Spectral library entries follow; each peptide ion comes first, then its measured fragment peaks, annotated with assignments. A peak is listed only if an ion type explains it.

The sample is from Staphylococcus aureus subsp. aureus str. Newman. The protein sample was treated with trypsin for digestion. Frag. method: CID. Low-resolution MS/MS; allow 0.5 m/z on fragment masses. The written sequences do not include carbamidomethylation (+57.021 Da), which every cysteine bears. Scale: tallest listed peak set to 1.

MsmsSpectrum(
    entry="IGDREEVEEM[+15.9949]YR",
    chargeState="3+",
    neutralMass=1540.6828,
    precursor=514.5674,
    mz=np.array([175.2, 338.2, 400.4, 421.8, 442.3, 464.7, 485.3, 529.4, 571.4, 602.8, 614.3, 615.3, 629.0, 686.5, 700.4, 706.0, 715.0, 725.3, 743.3, 744.3, 799.4, 800.5, 842.4, 928.5]),
    y=np.array([0.032, 0.110, 0.145, 0.132, 0.029, 0.160, 0.164, 0.056, 0.029, 0.060, 0.426, 0.068, 0.051, 0.398, 0.176, 0.332, 1.000, 0.088, 0.441, 0.097, 0.205, 0.059, 0.047, 0.032]),
    ann=["y1", "y2", "b7²⁺", "y6²⁺", "b4", "b8²⁺", "y3", "b9²⁺", "b5", "b10²⁺", "y4", "y4+i", "y9²⁺", "y10²⁺", "b6", "y11-H2O²⁺", "y11²⁺", "y5-H2O", "y5", "y5+i", "b7", "b7+i", "y6", "b8"]
)
Estimated probability: 0.99

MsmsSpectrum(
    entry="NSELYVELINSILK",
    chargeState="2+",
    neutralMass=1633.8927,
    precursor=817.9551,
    mz=np.array([260.2, 314.2, 331.2, 373.4, 426.3, 444.3, 460.3, 557.4, 558.4, 574.4, 575.5, 589.4, 590.4, 607.3, 670.6, 671.5, 687.5, 688.5, 706.5, 707.5, 800.6, 801.6, 809.3, 835.6, 929.7, 930.8, 948.7, 949.7, 1011.8, 1028.8, 1029.9, 1033.7, 1061.6, 1062.8, 1191.9, 1192.9, 1262.9, 1263.8, 1304.9, 1306.1, 1357.9, 1359.0, 1375.9, 1376.9, 1488.9, 1489.9]),
    y=np.array([0.069, 0.055, 0.171, 0.057, 0.071, 0.168, 0.179, 0.181, 0.052, 0.849, 0.133, 0.132, 0.133, 0.197, 0.138, 0.073, 0.651, 0.345, 0.400, 0.134, 0.791, 0.198, 0.151, 0.055, 1.000, 0.524, 0.318, 0.082, 0.086, 0.944, 0.356, 0.068, 0.454, 0.348, 0.853, 0.475, 0.067, 0.054, 0.199, 0.139, 0.092, 0.085, 0.063, 0.054, 0.151, 0.114]),
    ann=["y2", "b3-NH3", "b3", "y3", "b4-H2O", "b4", "y4", "y5-NH3", "y5-NH3+i", "y5", "y5+i", "b5-H2O", "b5-NH3", "b5", "y6-NH3", "y6-NH3+i", "y6", "y6+i", "b6", "b6+i", "y7", "y7+i", "prec-H2O²⁺", "b7", "y8", "y8+i", "b8", "b8+i", "y9-NH3", "y9", "y9+i", "a9", "b9", "b9+i", "y10", "y10+i", "b11", "b11+i", "y11", "y11+i", "b12-H2O", "b12-H2O+i", "b12", "b12+i", "b13", "b13+i"]
)
Estimated probability: 0.99

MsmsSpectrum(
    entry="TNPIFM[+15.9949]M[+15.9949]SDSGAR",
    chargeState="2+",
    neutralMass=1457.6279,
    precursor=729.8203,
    mz=np.array([390.3, 517.4, 592.3, 622.4, 886.3, 1033.4, 1243.7]),
    y=np.array([0.027, 0.030, 0.024, 1.000, 0.072, 0.149, 0.058]),
    ann=["y4", "y9²⁺", "y6", "y11²⁺", "y8", "y9", "y11"]
)
Estimated probability: 0.99